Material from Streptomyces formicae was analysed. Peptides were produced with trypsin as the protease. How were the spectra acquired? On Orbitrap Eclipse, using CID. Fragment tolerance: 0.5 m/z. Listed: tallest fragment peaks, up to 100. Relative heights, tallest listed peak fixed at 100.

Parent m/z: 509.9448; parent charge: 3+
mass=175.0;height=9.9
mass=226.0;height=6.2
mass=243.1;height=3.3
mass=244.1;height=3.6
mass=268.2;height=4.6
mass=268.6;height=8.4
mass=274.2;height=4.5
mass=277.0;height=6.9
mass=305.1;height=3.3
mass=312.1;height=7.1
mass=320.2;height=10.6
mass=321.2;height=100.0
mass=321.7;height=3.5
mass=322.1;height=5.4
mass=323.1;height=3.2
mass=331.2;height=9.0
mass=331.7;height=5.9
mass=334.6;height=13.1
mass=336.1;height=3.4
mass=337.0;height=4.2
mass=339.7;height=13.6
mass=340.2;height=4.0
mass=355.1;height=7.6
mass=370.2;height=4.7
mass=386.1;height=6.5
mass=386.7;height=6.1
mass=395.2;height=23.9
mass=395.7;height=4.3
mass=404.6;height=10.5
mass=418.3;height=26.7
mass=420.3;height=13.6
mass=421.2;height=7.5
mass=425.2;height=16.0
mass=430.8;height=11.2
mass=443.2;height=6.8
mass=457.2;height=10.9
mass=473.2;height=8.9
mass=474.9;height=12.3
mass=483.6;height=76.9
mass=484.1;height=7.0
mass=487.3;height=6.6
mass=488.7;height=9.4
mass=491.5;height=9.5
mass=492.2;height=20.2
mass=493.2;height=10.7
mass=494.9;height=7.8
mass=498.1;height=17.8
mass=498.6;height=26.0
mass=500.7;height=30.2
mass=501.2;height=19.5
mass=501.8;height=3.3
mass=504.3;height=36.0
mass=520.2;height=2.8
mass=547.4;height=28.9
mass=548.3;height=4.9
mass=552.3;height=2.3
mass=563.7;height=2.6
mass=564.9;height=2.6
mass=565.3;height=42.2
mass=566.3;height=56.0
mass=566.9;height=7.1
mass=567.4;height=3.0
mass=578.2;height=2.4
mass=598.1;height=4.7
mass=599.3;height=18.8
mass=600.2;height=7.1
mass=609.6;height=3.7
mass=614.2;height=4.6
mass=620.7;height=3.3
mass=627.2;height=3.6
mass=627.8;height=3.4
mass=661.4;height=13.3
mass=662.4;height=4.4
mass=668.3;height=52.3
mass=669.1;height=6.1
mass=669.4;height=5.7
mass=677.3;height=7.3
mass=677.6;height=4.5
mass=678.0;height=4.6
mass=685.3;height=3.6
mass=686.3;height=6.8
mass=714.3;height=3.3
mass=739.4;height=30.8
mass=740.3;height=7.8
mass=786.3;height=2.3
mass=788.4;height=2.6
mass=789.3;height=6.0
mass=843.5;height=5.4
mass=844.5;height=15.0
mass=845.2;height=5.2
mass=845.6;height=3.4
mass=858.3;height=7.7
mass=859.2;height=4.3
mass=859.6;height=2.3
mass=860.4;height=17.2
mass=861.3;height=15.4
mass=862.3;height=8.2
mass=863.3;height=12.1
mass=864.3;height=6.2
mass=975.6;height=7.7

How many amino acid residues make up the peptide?
Length: 10 residues.

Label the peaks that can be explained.
175.0 -> y1, 312.1 -> y2, 425.2 -> y3, 668.3 -> y5, 334.6 -> y5^2+, 739.4 -> y6, 491.5 -> y8^2+, 418.3 -> b1, 547.4 -> b2, 661.4 -> b3, 860.4 -> b5, 430.8 -> b5^2+, 975.6 -> b6, 488.7 -> b6^2+, 677.3 -> b9^2+, 504.3 -> precursor-18^3+, 548.3 -> b2 M+1, 662.4 -> b3 M+1, 740.3 -> y6 M+1

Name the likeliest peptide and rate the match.
(tmtpro)-LENQADQIHR (confidence 99%)

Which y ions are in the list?
y1, y2, y3, y5, y6 and y8.

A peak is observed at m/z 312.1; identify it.
m/z 312.1: y2, the last 2 residues (HR), charge 1+.